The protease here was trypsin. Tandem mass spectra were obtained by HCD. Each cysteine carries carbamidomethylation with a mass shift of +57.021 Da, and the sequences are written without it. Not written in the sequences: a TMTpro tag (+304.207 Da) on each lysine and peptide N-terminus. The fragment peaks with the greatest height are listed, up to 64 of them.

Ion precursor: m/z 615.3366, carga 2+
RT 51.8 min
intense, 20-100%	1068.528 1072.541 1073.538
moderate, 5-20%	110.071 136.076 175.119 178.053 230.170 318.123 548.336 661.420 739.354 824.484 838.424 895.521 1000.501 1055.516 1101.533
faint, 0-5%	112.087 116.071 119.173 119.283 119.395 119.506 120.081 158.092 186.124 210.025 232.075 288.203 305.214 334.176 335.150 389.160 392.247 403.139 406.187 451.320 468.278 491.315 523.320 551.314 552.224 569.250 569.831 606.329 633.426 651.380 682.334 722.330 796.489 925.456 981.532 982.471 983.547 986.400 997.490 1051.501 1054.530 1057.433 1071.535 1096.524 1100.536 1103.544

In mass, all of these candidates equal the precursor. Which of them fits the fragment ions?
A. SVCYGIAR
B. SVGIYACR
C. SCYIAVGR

B - SVGIYACR. In terms of matched b and y ions, the counts are 5 for A, 13 for B and 3 for C.

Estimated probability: 0.99
Assignments: {"imm(R-NH3)": 112.087, "imm(Y)": 136.076, "y1-NH3": 158.092, "y1": 175.119, "whole tag": 305.214, "y2-NH3": 318.123, "int GIY": 334.176, "y2": 335.150, "y3-NH3": 389.160, "b1": 392.247, "y3": 406.187, "b2": 491.315, "b3": 548.336, "y4-NH3": 552.224, "y4": 569.250, "precursor-H2O(2+)": 606.329, "a4": 633.426, "b4": 661.420, "y5": 682.334, "y6-NH3": 722.330, "y6": 739.354, "a5": 796.489, "b5": 824.484, "y7": 838.424, "b6": 895.521}